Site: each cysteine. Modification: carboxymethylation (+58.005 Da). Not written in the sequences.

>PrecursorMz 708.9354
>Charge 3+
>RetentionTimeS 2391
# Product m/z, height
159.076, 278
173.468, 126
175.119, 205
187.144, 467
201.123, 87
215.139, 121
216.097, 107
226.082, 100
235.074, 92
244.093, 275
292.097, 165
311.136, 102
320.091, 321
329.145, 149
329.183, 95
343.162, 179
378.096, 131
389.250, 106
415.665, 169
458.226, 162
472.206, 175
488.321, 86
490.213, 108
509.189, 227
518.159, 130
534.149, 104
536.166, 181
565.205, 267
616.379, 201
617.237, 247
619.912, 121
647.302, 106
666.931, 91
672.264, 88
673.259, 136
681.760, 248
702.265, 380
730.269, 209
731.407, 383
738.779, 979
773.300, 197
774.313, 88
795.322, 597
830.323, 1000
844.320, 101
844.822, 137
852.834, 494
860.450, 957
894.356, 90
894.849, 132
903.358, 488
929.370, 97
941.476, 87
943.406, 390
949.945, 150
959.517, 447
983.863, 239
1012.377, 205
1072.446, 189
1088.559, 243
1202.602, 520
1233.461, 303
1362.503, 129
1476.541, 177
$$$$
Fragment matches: 175.119 = y1; 226.082 = y3++; 565.205 = y4; 702.265 = y5; 773.300 = y6; 830.323 = y7; 415.665 = y7++; 943.406 = y8; 472.206 = y8++; 1072.446 = y9; 1233.461 = y10; 617.237 = y10++; 1362.503 = y11; 681.760 = y11++; 1476.541 = y12; 738.779 = y12++; 795.322 = y13++; 852.834 = y14++; 903.358 = y15++; 983.863 = y16++; 1012.377 = y17++; 159.076 = b2; 320.091 = b3; 536.166 = b5; 730.269 = y12-NH3++; 844.320 = y14-NH3++; 894.356 = y15-H2O++; 894.849 = y15-NH3++; 518.159 = b5-H2O; 292.097 = a3; 216.097 = NE-CO internal; 244.093 = NE internal; 343.162 = DIN internal; 378.096 = CTD internal; 534.149 = NECE internal; 844.822 = y14-NH3++ isotope
Match: TGCTDINECEIGAHNCDR
How sure: 99%
Modifications: only the fixed ones
Formula: C80H125N25O37S3
Monoisotopic mass: 2123.7830 Da
Matched intensity: 63%
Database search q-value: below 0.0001
Order not fixed by the main ion series: C16-D17

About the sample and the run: Sample: Sus scrofa. Proteins were digested with trypsin. Acquisition instrument: Orbitrap Fusion.